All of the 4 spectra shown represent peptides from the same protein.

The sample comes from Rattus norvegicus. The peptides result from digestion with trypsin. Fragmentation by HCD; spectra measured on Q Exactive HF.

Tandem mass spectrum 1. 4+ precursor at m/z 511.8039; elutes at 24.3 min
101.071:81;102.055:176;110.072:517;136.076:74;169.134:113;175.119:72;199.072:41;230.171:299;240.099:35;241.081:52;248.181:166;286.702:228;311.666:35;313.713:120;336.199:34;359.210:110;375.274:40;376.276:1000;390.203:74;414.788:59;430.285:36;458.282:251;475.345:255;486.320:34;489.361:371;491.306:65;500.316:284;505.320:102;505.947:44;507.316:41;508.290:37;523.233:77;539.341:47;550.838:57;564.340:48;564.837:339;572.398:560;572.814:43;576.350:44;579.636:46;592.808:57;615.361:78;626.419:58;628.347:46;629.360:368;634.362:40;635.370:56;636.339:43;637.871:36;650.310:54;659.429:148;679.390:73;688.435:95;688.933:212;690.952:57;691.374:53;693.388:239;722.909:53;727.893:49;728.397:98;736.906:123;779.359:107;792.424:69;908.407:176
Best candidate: [+229.1629]-EVPSK[+229.1629]EEQSPVK[+229.1629] - 0.99
Peak annotations:
- 101.07: imm. Q
- 102.06: imm. E
- 230.17: intact tag
- 286.70: y3++
- 359.21: b1
- 376.28: y1
- 430.29: a2
- 458.28: b2
- 475.35: y2
- 491.31: b5-H2O++
- 500.32: b5++
- 564.84: b6++
- 572.40: y3
- 629.36: b7++
- 659.43: y4
- 693.39: b8++
- 727.89: b9-H2O++
- 728.40: b9-NH3++
- 736.91: b9++

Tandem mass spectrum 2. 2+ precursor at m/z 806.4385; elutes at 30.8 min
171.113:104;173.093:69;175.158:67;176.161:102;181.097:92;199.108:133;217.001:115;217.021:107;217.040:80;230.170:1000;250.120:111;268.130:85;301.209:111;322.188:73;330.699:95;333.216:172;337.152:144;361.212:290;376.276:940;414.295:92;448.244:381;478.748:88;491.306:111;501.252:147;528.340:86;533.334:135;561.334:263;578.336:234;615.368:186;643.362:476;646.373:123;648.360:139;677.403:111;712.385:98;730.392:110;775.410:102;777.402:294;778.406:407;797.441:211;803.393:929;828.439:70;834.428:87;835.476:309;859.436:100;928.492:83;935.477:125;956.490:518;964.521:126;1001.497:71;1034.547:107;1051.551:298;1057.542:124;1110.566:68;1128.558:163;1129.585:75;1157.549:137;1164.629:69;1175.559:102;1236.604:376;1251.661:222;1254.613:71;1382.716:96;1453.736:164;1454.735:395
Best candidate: [+229.1629]-MSISEGTVSDK[+229.1629] - 0.99
Peak annotations:
- 230.17: intact tag
- 333.22: a1
- 361.21: b1
- 376.28: y1
- 448.24: b2
- 491.31: y2
- 533.33: a3
- 561.33: b3
- 578.34: y3
- 648.36: b4
- 677.40: y4
- 777.40: b5
- 797.44: prec-H2O++
- 834.43: b6
- 835.48: y6
- 935.48: b7
- 964.52: y7
- 1034.55: b8
- 1051.55: y8
- 1164.63: y9
- 1236.60: b10
- 1251.66: y10

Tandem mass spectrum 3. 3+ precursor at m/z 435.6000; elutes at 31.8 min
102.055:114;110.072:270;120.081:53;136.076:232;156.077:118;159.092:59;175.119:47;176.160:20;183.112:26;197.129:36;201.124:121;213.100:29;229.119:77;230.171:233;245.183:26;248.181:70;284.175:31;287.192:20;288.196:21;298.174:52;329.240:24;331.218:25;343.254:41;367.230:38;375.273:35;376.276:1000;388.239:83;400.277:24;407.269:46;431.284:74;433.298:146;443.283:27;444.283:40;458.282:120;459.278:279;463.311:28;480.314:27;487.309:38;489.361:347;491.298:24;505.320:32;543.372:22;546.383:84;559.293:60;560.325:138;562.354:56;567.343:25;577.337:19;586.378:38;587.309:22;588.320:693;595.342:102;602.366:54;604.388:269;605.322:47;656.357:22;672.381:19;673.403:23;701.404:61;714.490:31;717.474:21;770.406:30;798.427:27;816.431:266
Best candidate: [+229.1629]-TGAELDIK[+229.1629] - 0.99
Peak annotations:
- 102.06: imm. E
- 201.12: int. LD-CO
- 229.12: int. LD
- 230.17: intact tag
- 245.18: y2++
- 331.22: b1
- 376.28: y1
- 388.24: b2
- 431.28: a3
- 459.28: b3
- 489.36: y2
- 560.33: a4
- 586.38: y3-H2O
- 588.32: b4
- 604.39: y3
- 701.40: b5
- 717.47: y4
- 798.43: b6-H2O
- 816.43: b6

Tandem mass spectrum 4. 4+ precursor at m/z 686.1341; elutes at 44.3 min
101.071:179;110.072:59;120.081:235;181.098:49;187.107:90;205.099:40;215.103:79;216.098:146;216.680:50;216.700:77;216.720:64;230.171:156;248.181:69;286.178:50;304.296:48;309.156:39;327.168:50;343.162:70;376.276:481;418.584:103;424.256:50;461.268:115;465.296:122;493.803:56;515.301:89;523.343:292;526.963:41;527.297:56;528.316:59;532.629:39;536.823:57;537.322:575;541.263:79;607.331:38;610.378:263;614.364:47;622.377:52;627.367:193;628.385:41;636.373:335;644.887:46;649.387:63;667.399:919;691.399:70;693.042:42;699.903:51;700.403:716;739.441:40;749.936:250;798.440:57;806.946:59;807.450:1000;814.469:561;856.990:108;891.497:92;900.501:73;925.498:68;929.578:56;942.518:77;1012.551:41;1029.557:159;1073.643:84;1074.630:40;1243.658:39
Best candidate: [+229.1629]-K[+229.1629]LGGDGSPTQVDVSQFGSFK[+229.1629] - 0.99
Peak annotations:
- 101.07: imm. Q
- 120.08: imm. F
- 187.11: int. VS
- 205.10: int. FG
- 215.10: int. VD
- 216.10: int. SQ
- 230.17: intact tag
- 309.16: int. PTQ-H2O
- 327.17: int. PTQ
- 343.16: int. QVD
- 376.28: y1
- 465.30: b5++
- 493.80: b6++
- 523.34: y2
- 528.32: b7-H2O++
- 537.32: b7++
- 541.26: int. PTQVD
- 610.38: y3
- 627.37: b9-H2O++
- 636.37: b9++
- 649.39: y4-H2O
- 667.40: y4
- 691.40: b10-H2O++
- 700.40: b10++
- 749.94: b11++
- 798.44: b12-H2O++
- 807.45: b12++
- 814.47: y5
- 856.99: b13++
- 891.50: b14-H2O++
- 900.50: b14++
- 925.50: y6-NH3
- 929.58: b5
- 942.52: y6
- 1029.56: y7
- 1073.64: b7
- 1243.66: y9

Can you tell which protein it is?
Microtubule-associated protein 1B (Map1b, P15205).